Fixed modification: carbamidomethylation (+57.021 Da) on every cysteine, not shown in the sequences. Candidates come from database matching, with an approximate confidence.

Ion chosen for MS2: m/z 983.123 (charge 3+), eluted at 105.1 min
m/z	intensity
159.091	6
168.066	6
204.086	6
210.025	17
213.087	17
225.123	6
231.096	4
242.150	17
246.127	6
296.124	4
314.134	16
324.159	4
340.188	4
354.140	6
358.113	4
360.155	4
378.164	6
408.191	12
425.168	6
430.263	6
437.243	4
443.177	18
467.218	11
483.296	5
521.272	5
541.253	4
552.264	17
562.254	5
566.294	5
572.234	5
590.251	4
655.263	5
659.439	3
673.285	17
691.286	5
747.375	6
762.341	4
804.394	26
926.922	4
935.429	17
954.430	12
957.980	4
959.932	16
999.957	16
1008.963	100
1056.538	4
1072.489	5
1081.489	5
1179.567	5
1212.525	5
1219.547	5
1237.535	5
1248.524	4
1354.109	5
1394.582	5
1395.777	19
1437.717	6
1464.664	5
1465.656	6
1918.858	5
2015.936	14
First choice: IQPDTEFTPPELDASSFHMGPELCTK
Estimated confidence: 90%
Modifications: only the fixed ones; Formula: C129H195N31O44S2; Theoretical neutral mass: 2946.3416 Da; Bonds covered: 11 of 25; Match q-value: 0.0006; Neutral mass: 2946.347 Da
Ion assignments: {"225.123": "b(2)-NH3", "242.150": "b(2)", "296.124": "internal PDT-H2O", "314.134": "internal PDT", "340.188": "internal PEL", "360.155": "internal TEF-H2O", "378.164": "internal TEF", "408.191": "y(3)", "443.177": "internal PDTE", "521.272": "y(4)", "552.264": "internal PPELD", "747.375": "y(6)", "804.394": "y(7)", "935.429": "y(8)", "959.932": "y(17)^2", "999.957": "y(18)-NH3^2", "1072.489": "y(9)", "1219.547": "y(10)", "1464.664": "y(13)", "1465.656": "b(13)-H2O", "1918.858": "y(17)", "2015.936": "y(18)"}

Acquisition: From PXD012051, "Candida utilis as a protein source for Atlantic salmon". Source species: Salmo salar. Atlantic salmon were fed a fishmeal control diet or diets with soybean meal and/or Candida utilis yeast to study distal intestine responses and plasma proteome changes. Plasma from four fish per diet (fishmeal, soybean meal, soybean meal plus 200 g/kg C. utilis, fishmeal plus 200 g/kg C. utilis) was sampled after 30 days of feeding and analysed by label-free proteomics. Sample conditions: material: blood plasma. Digestion enzyme: trypsin. Spectra from Q Exactive.